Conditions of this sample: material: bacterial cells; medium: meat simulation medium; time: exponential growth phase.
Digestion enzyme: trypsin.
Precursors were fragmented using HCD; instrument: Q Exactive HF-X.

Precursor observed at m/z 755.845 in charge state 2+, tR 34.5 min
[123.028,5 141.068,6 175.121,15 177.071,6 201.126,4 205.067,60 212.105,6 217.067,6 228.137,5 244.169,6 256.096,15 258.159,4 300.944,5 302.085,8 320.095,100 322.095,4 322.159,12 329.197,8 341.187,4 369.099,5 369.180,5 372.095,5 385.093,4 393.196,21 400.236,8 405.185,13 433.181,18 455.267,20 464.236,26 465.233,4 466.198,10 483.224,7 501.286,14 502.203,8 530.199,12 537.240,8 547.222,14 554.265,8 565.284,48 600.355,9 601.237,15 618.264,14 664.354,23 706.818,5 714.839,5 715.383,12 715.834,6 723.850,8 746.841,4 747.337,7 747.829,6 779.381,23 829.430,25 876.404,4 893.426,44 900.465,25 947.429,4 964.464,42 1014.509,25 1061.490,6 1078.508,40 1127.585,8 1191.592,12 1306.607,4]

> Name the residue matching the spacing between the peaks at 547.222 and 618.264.
The separation is 71.042, consistent with alanine (A) at residue mass 71.037.

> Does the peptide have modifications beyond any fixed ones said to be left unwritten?
Yes. What should be reported: oxidation on M1 and oxidation on M13.

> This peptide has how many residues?
14 residues.

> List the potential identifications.
M[Oxidation]GDLNANDVTAAM[Oxidation]R (99%)

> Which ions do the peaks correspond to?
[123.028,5 [?] 141.068,6 [b2-CH4SO] 175.121,15 [y1] 177.071,6 [a2] 201.126,4 [internal-VT] 205.067,60 [b2] 212.105,6 [?] 217.067,6 [?] 228.137,5 [internal-LN] 244.169,6 [?] 256.096,15 [b3-CH4SO] 258.159,4 [y2-CH4SO] 300.944,5 [?] 302.085,8 [b3-H2O] 320.095,100 [b3] 322.095,4 [?] 322.159,12 [y2] 329.197,8 [y3-CH4SO] 341.187,4 [?] 369.099,5 [?] 369.180,5 [b4-CH4SO] 372.095,5 [?] 385.093,4 [?] 393.196,21 [y3] 400.236,8 [y4-CH4SO] 405.185,13 [a4] 433.181,18 [b4] 455.267,20 [?] 464.236,26 [y4] 465.233,4 [?] 466.198,10 [?] 483.224,7 [b5-CH4SO] 501.286,14 [y5-CH4SO] 502.203,8 [?] 530.199,12 [b5-NH3] 537.240,8 [?] 547.222,14 [b5] 554.265,8 [b6-CH4SO] 565.284,48 [y5] 600.355,9 [y6-CH4SO] 601.237,15 [b6-NH3] 618.264,14 [b6] 664.354,23 [y6] 706.818,5 [?] 714.839,5 [?] 715.383,12 [y7-CH4SO] 715.834,6 [?] 723.850,8 [prec-CH4SO++] 746.841,4 [prec-H2O++] 747.337,7 [prec-NH3++] 747.829,6 [?] 779.381,23 [y7] 829.430,25 [y8-CH4SO] 876.404,4 [y8-NH3] 893.426,44 [y8] 900.465,25 [y9-CH4SO] 947.429,4 [y9-NH3] 964.464,42 [y9] 1014.509,25 [y10-CH4SO] 1061.490,6 [y10-NH3] 1078.508,40 [y10] 1127.585,8 [?] 1191.592,12 [y11] 1306.607,4 [?]]

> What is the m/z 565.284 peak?
m/z 565.284, ion y5, the last 5 residues (TAAMR), charge 1+.

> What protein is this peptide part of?
Large ribosomal subunit protein uL11 (rplK, A0AB35G1E5, Leuconostoc gelidum), residues 111 to 124.

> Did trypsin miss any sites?
None were missed.